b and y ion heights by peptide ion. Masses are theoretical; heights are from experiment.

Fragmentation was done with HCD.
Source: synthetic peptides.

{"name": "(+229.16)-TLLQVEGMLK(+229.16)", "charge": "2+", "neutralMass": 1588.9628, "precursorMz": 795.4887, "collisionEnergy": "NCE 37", "mz_values": [376.2757, 685.4446, 444.3019, 331.2179, 557.3860, 677.4218, 806.4644, 905.5328, 784.5130, 489.3598, 1033.5913, 1101.6176, 913.5556, 1146.6754, 970.5771, 1259.7595, 620.4003, 1214.7017], "intensity_values": [10000, 9902, 9600, 8701, 7900, 7100, 6099, 5498, 4700, 4600, 4500, 3000, 2700, 2600, 2500, 1700, 1400, 1300], "label": ["y1+", "b4+", "b2+", "b1+", "b3+", "y4+", "y5+", "y6+", "b5+", "y2+", "y7+", "b8+", "b6+", "y8+", "b7+", "y9+", "y3+", "b9+"]}

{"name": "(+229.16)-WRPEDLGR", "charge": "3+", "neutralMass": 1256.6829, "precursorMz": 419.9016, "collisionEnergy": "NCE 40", "mz_values": [345.2245, 175.1190, 457.2401, 686.3468, 460.2514, 416.2495, 232.1404, 589.2940, 399.7266, 286.6790, 343.6770, 542.2928, 513.7822, 335.2053, 913.4730], "intensity_values": [10000, 6001, 5400, 5200, 3000, 2400, 1899, 1899, 1500, 1200, 600, 600, 200, 100, 100], "label": ["y3+", "y1+", "b5++", "y6+", "y4+", "b1+", "y2+", "y5+", "b4++", "b2++", "y6++", "b7++", "b6++", "b3++", "b5+"]}

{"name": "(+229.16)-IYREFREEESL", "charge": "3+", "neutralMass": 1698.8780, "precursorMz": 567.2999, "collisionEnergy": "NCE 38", "mz_values": [132.1019, 219.1339, 331.7130, 343.2543, 396.2343, 506.3176, 679.3228, 909.4312, 741.3829, 469.7685, 1038.4739, 547.8190, 676.8616, 612.3403, 597.7911, 784.8990], "intensity_values": [10000, 7871, 4917, 3606, 2131, 1968, 1803, 1803, 1476, 1311, 1311, 984, 984, 820, 492, 492], "label": ["y1+", "y2+", "b3++", "b1+", "b4++", "b2+", "y10++", "y7+", "b9++", "b5++", "y8+", "b6++", "b8++", "b7++", "y9++", "b10++"]}

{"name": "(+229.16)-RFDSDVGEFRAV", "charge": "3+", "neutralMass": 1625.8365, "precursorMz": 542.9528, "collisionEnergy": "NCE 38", "mz_values": [425.7165, 324.6870, 678.3569, 568.2827, 492.2929, 777.4254, 503.7614, 979.4843, 475.2507, 641.8169, 118.0863, 193.6393, 621.3355, 189.1234, 368.2030, 490.2458, 850.4257, 892.4523, 267.1735, 345.2245, 386.2713, 648.3667, 949.4941, 1135.5581, 1241.5797], "intensity_values": [10000, 9399, 4600, 4099, 3301, 2800, 1400, 1300, 800, 800, 700, 700, 600, 500, 500, 400, 400, 300, 200, 200, 200, 200, 200, 200, 100], "label": ["b5++", "b3++", "y6+", "b8++", "y4+", "y7+", "b7++", "y9+", "b6++", "b9++", "y1+", "b1++", "y5+", "y2+", "b4++", "y9++", "b5+", "y8+", "b2++", "y3+", "b1+", "b3+", "b6+", "b8+", "y11+"]}

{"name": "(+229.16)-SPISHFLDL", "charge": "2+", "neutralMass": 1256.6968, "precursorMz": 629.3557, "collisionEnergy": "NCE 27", "mz_values": [563.8083, 449.7528, 506.2949, 376.2186, 751.4300, 614.3711, 527.3391, 247.1288, 507.2813, 317.2022, 360.2129, 644.3402, 731.3723, 898.4984, 941.5091], "intensity_values": [10000, 9600, 6099, 5400, 1600, 1200, 600, 400, 400, 300, 300, 300, 300, 300, 100], "label": ["b8++", "b6++", "b7++", "b5++", "b5+", "b4+", "b3+", "y2+", "y4+", "b1+", "y3+", "y5+", "y6+", "b6+", "y8+"]}

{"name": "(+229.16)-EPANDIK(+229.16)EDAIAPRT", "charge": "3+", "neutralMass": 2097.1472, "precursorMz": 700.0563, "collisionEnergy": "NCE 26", "mz_values": [671.8983, 735.8957, 359.2128, 628.3777, 756.3726], "intensity_values": [10000, 6665, 3333, 3333, 3333], "label": ["y10++", "b9++", "b1+", "y6+", "b5+"]}

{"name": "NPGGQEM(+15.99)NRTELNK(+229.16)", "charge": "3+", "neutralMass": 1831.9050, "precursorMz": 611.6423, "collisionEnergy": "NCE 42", "mz_values": [490.3187, 376.2757, 603.4027, 212.1030, 552.3221, 811.4119, 833.4930, 782.9012, 495.3007, 732.4453, 625.8398, 690.3611, 269.1244], "intensity_values": [10000, 7144, 6938, 6123, 5308, 4490, 3674, 3264, 3062, 3062, 2654, 2654, 1021], "label": ["y2+", "y1+", "y3+", "b2+", "y7++", "y12++", "y5+", "y11++", "y6++", "y4+", "y8++", "y9++", "b3+"]}

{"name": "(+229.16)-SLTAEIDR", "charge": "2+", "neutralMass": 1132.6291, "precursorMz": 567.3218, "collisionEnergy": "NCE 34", "mz_values": [175.1190, 731.4137, 959.5247, 403.2299, 602.3711, 317.2022, 531.3340, 430.2863, 817.4414, 844.4977, 704.3574, 603.3097, 290.1459, 532.2725], "intensity_values": [10000, 4600, 3301, 2200, 1801, 1400, 1300, 1000, 900, 900, 700, 400, 300, 200], "label": ["y1+", "b5+", "b7+", "y3+", "b4+", "b1+", "b3+", "b2+", "y7+", "b6+", "y6+", "y5+", "y2+", "y4+"]}

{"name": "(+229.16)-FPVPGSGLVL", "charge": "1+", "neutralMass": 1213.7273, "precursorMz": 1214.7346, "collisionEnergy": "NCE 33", "mz_values": [573.3598, 642.3821, 377.2386, 474.2914, 984.5716, 838.5033, 1083.6400, 871.4875, 727.4340, 814.4661, 741.4505, 231.1703, 670.4125], "intensity_values": [10000, 7300, 6802, 2800, 1600, 1400, 1300, 800, 700, 700, 200, 100, 100], "label": ["b3+", "y7+", "b1+", "b2+", "b8+", "y9+", "b9+", "b7+", "b5+", "b6+", "y8+", "y2+", "b4+"]}

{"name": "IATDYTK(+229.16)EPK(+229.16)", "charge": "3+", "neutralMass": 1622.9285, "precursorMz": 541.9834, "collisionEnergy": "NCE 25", "mz_values": [720.4109, 473.3285, 530.8420, 755.9295, 612.3737, 669.8871, 185.1284, 602.3711, 480.3181, 576.3109, 376.2757, 237.1679, 286.1761, 401.2031, 511.7896, 564.2664, 1151.6146], "intensity_values": [10000, 8501, 4199, 3601, 3401, 3201, 3000, 2300, 2000, 1899, 1000, 700, 700, 600, 600, 400, 200], "label": ["y8++", "y2+", "y5++", "y9++", "y6++", "y7++", "b2+", "y3+", "y4++", "b8++", "y1+", "y2++", "b3+", "b4+", "b7++", "b5+", "b8+"]}

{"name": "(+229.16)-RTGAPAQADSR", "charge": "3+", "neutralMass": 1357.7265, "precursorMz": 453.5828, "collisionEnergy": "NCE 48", "mz_values": [262.1510, 175.1190, 356.7188, 615.3776, 272.6739, 308.1924, 544.3405, 647.3107, 193.6393, 377.1779, 392.2374, 576.2736, 448.2150, 456.2667, 783.4675, 386.2713, 712.4304, 244.1631, 744.3635], "intensity_values": [10000, 5698, 1700, 1100, 1000, 1000, 800, 800, 600, 600, 600, 600, 500, 500, 500, 400, 400, 300, 300], "label": ["y2+", "y1+", "b5++", "b4+", "b3++", "b4++", "b3+", "y6+", "b1++", "y3+", "b6++", "y5+", "y4+", "b7++", "b6+", "b1+", "b5+", "b2++", "y7+"]}

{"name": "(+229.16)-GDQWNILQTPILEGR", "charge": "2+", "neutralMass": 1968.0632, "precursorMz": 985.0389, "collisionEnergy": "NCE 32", "mz_values": [402.2186, 830.3994, 943.4835, 1026.5942, 1184.6261, 232.1404, 530.2772, 684.4039, 785.4516, 913.5101, 1056.5675, 1253.7212, 1285.6738, 1567.8591, 175.1190, 716.3565, 1139.6783], "intensity_values": [10000, 7500, 7500, 7500, 7500, 5000, 5000, 5000, 5000, 5000, 5000, 5000, 5000, 5000, 2500, 2500, 2500], "label": ["b2+", "b5+", "b6+", "y9+", "b8+", "y2+", "b3+", "y6+", "y7+", "y8+", "b7+", "y11+", "b9+", "y13+", "y1+", "b4+", "y10+"]}

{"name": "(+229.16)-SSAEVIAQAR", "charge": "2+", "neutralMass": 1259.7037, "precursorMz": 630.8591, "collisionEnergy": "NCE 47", "mz_values": [604.3140, 703.3824, 175.1190, 475.2714, 317.2022, 404.2343, 816.4664, 657.4042, 246.1561, 445.2518, 374.2146, 558.3358, 887.5035, 944.5160, 786.4468, 857.4839], "intensity_values": [10000, 4900, 3999, 1899, 1100, 1100, 1100, 1000, 800, 800, 500, 500, 400, 400, 300, 300], "label": ["b4+", "b5+", "y1+", "b3+", "b1+", "b2+", "b6+", "y6+", "y2+", "y4+", "y3+", "y5+", "b7+", "y9+", "y7+", "y8+"]}